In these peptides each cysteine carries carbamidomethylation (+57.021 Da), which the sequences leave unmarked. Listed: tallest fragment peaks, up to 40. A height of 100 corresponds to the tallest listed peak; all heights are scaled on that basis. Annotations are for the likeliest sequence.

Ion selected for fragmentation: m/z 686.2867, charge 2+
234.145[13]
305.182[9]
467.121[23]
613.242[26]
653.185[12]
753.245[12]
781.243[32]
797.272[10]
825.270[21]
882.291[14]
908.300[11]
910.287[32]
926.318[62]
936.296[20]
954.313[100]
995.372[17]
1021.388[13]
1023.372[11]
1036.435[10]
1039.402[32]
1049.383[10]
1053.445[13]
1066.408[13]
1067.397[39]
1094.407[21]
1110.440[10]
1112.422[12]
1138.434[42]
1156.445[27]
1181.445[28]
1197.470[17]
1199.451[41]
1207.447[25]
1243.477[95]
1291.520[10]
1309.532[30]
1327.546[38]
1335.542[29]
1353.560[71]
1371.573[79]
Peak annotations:
mz,ion
234.145,y2
305.182,y3
467.121,b5
825.270,b8
954.313,b9
1067.397,b10
1138.434,b11
936.296,b9-H2O
1049.383,b10-H2O
1207.447,b12-H2O
797.272,a8
926.318,a9
1039.402,a10
1110.440,a11
1371.573,precursor
Putative peptide: GGGEQETQELASK with a calcium ion in place of two protons (+37.947 Da); the site is not settled
Confidence: less likely, 25%
Alternatives: none close

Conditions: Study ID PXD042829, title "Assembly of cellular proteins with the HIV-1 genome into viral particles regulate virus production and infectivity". The sample was taken from Homo sapiens. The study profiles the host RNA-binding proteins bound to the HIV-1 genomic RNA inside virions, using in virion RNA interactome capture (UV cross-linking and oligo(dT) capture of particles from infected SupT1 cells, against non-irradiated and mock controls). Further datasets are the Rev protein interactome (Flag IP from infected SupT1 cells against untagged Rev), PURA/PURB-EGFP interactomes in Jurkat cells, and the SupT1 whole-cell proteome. The sample: strain: Jurkat Flp-In T-REx; material: GFP-trap immunoprecipitate from cell lysate. Protein cleavage by trypsin. Measurements were performed with Q Exactive as the instrument. The software merged each recognised isotope cluster into one peak at charge 1.